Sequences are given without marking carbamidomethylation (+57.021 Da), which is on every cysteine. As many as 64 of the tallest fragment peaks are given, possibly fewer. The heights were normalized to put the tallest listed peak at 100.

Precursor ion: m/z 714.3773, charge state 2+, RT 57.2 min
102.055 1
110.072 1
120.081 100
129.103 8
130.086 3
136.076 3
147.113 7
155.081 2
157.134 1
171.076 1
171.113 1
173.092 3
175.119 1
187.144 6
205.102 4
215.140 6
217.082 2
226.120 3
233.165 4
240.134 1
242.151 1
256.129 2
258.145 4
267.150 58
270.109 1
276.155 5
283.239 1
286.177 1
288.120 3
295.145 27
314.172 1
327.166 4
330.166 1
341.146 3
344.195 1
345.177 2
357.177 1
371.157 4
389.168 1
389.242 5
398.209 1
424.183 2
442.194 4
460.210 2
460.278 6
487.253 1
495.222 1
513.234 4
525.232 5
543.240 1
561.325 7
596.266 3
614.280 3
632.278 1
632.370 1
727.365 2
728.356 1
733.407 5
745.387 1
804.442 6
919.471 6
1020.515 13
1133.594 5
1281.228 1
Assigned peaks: 147.113 [y1 +K], 276.155 [y2 +E], 389.242 [y3 +I], 460.278 [y4 +A], 561.325 [y5 +T], 632.370 [y6 +A], 733.407 [y7 +T], 804.442 [y8 +A], 919.471 [y9 +D], 1020.515 [y10 +T], 1133.594 [y11 +I], 295.145 [b2 +FF], 129.103 [y1-H2O], 130.086 [y1-NH3], 258.145 [y2-H2O], 267.150 [a2], 155.081 [int. AT-H2O], 173.092 [int. AT], 187.144 [int. IT-CO], 215.140 [int. IT], 217.082 [int. TD], 270.109 [int. TDA-H2O], 286.177 [int. TAI], 288.120 [int. TDA], 314.172 [int. AIE], 330.166 [int. ITD], 345.177 [int. ATAT], 389.168 [int. TDAT], 102.055 [imm(E)], 120.081 [imm(F)]
Putative peptide: FFITDATATAIEK [secure]
Modifications: none; Calculated monoisotopic mass: 1426.7344 Da; Precursor error: +4.0 ppm; Intensity explained: 80%; Bond coverage: 11 of 12; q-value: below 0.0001; Source protein: S-adenosylmethionine:tRNA ribosyltransferase-isomerase (queA, A0A0B7GQ30); Position in protein: 235-247

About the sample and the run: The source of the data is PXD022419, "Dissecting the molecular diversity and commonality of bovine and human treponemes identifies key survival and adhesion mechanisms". Conditions of this sample: material: cell pellet. Protease for the digest: trypsin. Acquired on Q Exactive.